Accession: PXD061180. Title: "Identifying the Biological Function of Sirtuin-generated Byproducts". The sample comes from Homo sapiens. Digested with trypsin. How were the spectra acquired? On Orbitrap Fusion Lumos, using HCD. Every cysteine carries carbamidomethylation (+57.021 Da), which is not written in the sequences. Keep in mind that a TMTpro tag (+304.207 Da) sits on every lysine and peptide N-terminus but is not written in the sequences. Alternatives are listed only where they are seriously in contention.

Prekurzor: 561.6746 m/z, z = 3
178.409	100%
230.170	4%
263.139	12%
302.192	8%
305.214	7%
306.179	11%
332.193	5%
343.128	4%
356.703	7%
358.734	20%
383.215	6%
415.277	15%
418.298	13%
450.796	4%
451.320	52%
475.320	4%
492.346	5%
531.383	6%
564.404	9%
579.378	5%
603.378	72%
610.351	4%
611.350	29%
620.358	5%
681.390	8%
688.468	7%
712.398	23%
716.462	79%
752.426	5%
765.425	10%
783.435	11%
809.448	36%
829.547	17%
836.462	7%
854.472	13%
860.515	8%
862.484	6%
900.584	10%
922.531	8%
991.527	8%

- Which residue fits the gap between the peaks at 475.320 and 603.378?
  The observed gap, 128.058, agrees with the residue mass of glutamine (Q), 128.059.

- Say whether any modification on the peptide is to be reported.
  Negative.

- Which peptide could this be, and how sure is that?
  LGQLLAATCK
Chance of being right: 0.99
Also possible: none

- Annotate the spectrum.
  451.320 = y1; 611.350 = y2; 306.179 = y2^2+; 712.398 = y3; 356.703 = y3^2+; 783.435 = y4; 854.472 = y5; 418.298 = b1; 475.320 = b2; 603.378 = b3; 716.462 = b4; 829.547 = b5; 900.584 = b6; 765.425 = y4-18; 383.215 = y4-18^2+; 836.462 = y5-18; 688.468 = a4; 305.214 = intact tag

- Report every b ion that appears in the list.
  b1, b2, b3, b4, b5 and b6.

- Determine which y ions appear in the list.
  y1, y2, y3, y4 and y5.